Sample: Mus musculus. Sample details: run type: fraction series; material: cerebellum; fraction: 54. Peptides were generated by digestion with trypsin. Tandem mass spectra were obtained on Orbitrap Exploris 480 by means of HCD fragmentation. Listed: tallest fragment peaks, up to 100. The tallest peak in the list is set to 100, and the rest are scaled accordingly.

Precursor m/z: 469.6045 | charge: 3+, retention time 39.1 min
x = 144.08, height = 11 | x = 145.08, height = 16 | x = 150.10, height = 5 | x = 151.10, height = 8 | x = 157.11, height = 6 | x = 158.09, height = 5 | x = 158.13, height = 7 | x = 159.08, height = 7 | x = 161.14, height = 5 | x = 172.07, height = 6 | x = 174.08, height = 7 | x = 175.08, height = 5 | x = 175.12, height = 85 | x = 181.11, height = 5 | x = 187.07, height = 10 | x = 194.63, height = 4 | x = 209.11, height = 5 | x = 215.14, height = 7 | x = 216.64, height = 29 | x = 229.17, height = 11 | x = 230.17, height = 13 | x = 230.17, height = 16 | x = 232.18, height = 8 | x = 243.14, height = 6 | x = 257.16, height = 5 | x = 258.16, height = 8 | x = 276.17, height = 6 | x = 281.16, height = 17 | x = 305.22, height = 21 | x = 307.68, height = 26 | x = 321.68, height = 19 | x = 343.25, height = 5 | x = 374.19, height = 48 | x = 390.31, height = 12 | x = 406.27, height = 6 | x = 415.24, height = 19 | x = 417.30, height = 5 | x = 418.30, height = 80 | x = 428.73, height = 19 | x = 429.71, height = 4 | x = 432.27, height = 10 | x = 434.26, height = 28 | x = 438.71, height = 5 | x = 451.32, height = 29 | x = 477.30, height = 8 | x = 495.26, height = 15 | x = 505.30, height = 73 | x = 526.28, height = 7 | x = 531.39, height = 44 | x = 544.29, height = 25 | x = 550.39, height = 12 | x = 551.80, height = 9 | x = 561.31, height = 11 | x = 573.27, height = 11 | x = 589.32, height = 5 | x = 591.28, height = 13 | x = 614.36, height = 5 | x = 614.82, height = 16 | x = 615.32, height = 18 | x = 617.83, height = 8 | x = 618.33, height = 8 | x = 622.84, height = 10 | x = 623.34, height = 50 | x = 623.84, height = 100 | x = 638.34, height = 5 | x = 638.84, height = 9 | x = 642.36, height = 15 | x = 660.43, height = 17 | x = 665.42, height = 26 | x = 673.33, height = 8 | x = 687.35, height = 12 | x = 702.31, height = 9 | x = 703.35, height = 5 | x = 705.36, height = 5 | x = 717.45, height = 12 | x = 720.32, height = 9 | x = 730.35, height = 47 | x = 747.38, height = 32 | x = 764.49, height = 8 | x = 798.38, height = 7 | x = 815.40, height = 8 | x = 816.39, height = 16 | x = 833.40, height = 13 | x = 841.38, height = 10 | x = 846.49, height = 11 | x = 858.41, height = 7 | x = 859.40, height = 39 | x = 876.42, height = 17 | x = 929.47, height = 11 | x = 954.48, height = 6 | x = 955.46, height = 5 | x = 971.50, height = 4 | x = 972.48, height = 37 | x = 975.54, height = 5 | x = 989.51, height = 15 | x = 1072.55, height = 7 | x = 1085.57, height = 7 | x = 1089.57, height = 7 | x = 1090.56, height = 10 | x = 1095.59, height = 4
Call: [TMTpro]-LLEDAERTR
How sure: favoured
Observed mass: 1405.792 Da
Peak assignments:
| m/z | ion |
|---|---|
| 175.12 | y1 |
| 276.17 | y2 |
| 432.27 | y3 |
| 216.64 | y3++ |
| 561.31 | y4 |
| 281.16 | y4++ |
| 747.38 | y6 |
| 374.19 | y6++ |
| 876.42 | y7 |
| 438.71 | y7++ |
| 989.51 | y8 |
| 495.26 | y8++ |
| 418.30 | b1 |
| 531.39 | b2 |
| 660.43 | b3 |
| 846.49 | b5 |
| 975.54 | b6 |
| 157.11 | y1-H2O |
| 158.09 | y1-NH3 |
| 258.16 | y2-H2O |
| 415.24 | y3-NH3 |
| 544.29 | y4-NH3 |
| 615.32 | y5-NH3 |
| 730.35 | y6-NH3 |
| 858.41 | y7-H2O |
| 859.40 | y7-NH3 |
| 429.71 | y7-H2O++ |
| 971.50 | y8-H2O |
| 972.48 | y8-NH3 |
| 390.31 | a1 |
| 159.08 | int. DA-CO |
| 187.07 | int. DA |
| 215.14 | int. LE-CO |
| 243.14 | int. LE |
| 305.22 | whole tag |